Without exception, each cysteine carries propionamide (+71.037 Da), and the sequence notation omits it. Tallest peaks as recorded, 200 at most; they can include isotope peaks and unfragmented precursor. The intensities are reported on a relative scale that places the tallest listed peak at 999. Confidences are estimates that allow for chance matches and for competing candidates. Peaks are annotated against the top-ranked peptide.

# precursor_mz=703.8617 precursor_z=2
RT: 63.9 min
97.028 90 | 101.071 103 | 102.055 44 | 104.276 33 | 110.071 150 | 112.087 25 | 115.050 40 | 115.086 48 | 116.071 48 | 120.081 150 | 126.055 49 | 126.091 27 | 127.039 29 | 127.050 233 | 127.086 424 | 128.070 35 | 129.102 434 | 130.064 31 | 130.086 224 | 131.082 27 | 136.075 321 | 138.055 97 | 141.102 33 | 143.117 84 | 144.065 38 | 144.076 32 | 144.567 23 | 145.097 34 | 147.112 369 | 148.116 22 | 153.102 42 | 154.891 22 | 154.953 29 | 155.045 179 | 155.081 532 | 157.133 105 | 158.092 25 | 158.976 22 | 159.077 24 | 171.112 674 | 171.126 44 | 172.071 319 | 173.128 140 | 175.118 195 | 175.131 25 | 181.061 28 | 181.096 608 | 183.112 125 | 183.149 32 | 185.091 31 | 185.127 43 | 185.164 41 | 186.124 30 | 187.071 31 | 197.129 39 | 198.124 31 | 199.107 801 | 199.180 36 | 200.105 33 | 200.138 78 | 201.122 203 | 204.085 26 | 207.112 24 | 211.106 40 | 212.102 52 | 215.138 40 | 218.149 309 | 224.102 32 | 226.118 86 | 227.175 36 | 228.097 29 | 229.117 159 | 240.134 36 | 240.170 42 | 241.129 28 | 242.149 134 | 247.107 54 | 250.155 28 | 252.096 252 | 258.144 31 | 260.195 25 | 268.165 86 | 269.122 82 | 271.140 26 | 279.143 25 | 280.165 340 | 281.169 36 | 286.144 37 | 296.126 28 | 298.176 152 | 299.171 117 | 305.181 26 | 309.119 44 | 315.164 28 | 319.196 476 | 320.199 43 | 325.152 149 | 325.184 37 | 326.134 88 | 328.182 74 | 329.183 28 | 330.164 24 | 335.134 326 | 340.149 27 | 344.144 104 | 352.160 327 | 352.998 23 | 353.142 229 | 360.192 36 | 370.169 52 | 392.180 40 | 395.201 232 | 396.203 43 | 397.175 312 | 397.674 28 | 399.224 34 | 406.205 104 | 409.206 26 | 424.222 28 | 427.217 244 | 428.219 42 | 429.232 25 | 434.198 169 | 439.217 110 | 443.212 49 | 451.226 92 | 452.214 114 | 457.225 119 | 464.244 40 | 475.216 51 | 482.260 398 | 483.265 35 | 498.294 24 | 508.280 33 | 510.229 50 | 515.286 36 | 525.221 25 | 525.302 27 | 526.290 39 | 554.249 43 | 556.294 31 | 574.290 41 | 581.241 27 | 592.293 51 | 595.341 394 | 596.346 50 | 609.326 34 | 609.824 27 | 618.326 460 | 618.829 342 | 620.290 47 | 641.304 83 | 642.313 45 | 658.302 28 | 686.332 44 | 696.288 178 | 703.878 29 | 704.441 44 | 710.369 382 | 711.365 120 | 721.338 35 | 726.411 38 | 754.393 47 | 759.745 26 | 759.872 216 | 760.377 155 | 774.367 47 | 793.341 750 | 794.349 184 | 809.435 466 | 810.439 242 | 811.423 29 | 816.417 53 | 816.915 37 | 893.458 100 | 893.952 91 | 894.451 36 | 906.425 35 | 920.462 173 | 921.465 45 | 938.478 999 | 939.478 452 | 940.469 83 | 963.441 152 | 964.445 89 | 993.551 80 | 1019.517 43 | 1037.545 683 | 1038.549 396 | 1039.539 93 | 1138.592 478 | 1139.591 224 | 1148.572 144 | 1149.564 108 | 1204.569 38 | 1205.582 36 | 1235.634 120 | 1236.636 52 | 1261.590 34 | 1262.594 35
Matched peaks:
- 938.478: y8
- 199.107: internal-PT
- 1037.545: y9
- 171.112: internal-PT-CO
- 181.096: internal-PT-H2O
- 1138.592: y10
- 319.196: y3
- 809.435: y7
- 618.326: y11^2+
- 939.478: y8 M+1
- 129.102: y1-H2O
- 482.260: y4
- 1038.549: y9 M+1
- 595.341: y5
- 710.369: y6
- 147.112: y1
- 618.829: y11^2+ M+1
- 280.165: internal-PTV-H2O
- 352.160: b4-H2O
- 136.075: imm Y
- 172.071: b2
- 218.149: y2
- 252.096: b3-NH3
- 427.217: internal-PTVE
- 810.439: y7 M+1
- 353.142: b4-NH3
- 130.086: y1-NH3
- 1139.591: y10 M+1
- 201.122: y2-NH3
- 155.045: b2-NH3
- 920.462: y8-H2O
- 229.117: internal-VE
- 298.176: internal-PTV
- 1235.634: y11
- 457.225: internal-EVDL
- 452.214: b5-NH3
- 344.144: internal-EVD
- 451.226: b5-H2O
- 326.134: internal-EVD-H2O
- 269.122: b3
- 200.138: y2-H2O
- 328.182: internal-VEV
- 212.102: internal-NP
- 1236.636: y11 M+1
- 370.169: b4
- 596.346: y5 M+1
- 443.212: internal-VEVD
- 921.465: y8-H2O M+1
- 102.055: imm E
- 320.199: y3 M+1
- 428.219: internal-PTVE M+1
- 464.244: y4-H2O
- 211.106: internal-VE-H2O
- 392.180: internal-DLY
- 281.169: internal-PTV-H2O M+1
- 483.265: y4 M+1
- 609.326: y11-H2O^2+
- 144.076: a2
- 241.129: a3
- 329.183: internal-VEV M+1
- 609.824: y11-H2O^2+ M+1
- 429.232: internal-TVEV
- 330.164: internal-TVE
- 148.116: y1 M+1
Likeliest peptide: GNPTVEVDLYTAK
Conf.: very high
Modified residues: none
Elemental formula: C62H99N15O22
Calculated mass: 1405.7089 Da
Matched intensity: 59%
Cleavages seen: 11 of 12
From protein: Gamma-enolase (ENO2, P09104)
Stretches of unproven order: G1-N2

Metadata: Sample origin: Homo sapiens. Sample conditions: material: brain tissue, Brodmann area 39; extract: sarkosyl-insoluble fraction; clinical group: progressive supranuclear palsy. Proteolysis: trypsin. MS instrument: Q Exactive HF | fragmentation: HCD.